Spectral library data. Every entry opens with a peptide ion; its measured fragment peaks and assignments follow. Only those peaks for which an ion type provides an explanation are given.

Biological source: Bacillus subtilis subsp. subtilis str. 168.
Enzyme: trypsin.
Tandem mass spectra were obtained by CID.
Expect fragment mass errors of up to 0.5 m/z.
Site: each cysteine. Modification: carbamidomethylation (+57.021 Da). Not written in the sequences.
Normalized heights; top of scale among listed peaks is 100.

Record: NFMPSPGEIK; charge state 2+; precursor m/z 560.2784
234.12  8% [a2]
245.12  2% [b2-NH3]
262.10  17% [b2]
376.19  3% [b3-NH3]
389.20  2% [y3]
393.13  39% [b3]
429.78  4% [y8^2]
525.17  4% [y5-H2O]
543.35  3% [y5]
551.43  16% [p-H2O^2]
727.41  100% [y7]
858.41  33% [y8]
859.42  3% [y8 13C]
860.45  3% [b8]
Assignment confidence: 0.99

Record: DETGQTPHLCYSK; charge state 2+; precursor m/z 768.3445
397.37  7% [y3]
557.39  28% [y4]
595.84  6% [y10^2]
614.44  9% [b6-H2O]
632.39  13% [b6]
646.33  30% [y11^2]
670.31  15% [y5]
701.95  24% [y12-H2O^2]
711.14  30% [y12^2]
759.31  58% [p-H2O^2]
807.47  6% [y6]
866.44  13% [b8]
904.49  100% [y7]
905.60  31% [y7 13C]
979.65  19% [b9]
1005.55  40% [y8]
1006.53  14% [y8 13C]
1139.68  11% [b10]
1190.70  10% [y10]
1291.86  6% [y11]
1302.75  9% [b11]
1389.61  7% [b12]
Assignment confidence: 0.99

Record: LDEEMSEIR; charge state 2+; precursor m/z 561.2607
175.11  8% [y1]
201.08  7% [a2]
229.09  16% [b2]
288.18  18% [y2]
358.24  10% [b3]
417.30  17% [y3]
487.21  21% [b4]
504.32  68% [y4]
552.02  100% [p-H2O^2]
600.34  7% [b5-H2O]
618.31  22% [b5]
635.35  72% [y5]
764.42  42% [y6]
893.46  71% [y7]
947.52  8% [b8]
1008.54  19% [y8]
Assignment confidence: 0.99